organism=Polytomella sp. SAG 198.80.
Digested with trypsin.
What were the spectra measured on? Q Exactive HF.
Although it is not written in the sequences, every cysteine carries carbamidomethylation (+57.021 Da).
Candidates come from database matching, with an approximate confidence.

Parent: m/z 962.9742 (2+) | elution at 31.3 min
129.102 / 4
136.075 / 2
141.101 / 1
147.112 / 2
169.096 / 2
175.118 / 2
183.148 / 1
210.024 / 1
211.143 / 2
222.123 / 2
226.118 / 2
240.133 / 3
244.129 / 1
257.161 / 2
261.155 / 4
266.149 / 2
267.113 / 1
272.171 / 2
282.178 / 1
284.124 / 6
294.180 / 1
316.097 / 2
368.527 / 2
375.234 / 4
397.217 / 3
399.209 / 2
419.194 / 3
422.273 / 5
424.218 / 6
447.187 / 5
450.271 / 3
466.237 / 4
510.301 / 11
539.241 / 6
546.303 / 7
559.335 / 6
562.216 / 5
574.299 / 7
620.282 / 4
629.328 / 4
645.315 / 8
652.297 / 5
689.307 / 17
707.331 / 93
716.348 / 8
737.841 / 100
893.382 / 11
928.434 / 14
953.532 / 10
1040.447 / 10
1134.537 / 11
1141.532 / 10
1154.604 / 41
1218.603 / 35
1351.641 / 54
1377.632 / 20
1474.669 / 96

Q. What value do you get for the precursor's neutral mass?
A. (m/z − 1.00728) × 2 = 1923.934 Da.

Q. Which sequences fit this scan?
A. KQGM[Oxidation]LPLTFADPADYNK [confident]

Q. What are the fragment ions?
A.
y1: 147.11
y2: 261.16
y3: 424.22
y4: 539.24
y6: 707.33
y10: 1141.53
y12: 1351.64
b2: 257.16
b5: 574.30
b11: 1218.60
y1-18: 129.10
y2-17: 244.13
b2-17: 240.13
b4-64: 397.22
b5-64: 510.30
a5: 546.30
ADP internal: 284.12
PADY internal: 447.19
imm Y: 136.08

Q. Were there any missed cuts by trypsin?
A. 1: after K1.

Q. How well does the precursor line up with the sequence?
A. Theoretical m/z 962.9773; mass error -3.2 ppm.

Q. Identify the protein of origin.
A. Aconitate hydratase (PPAR00522_LOCUS18565, A0A7S0YT76, Polytomella parva), residues 349 to 365 (shared; other genes: 1).

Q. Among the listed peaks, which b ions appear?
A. b2, b5 and b11.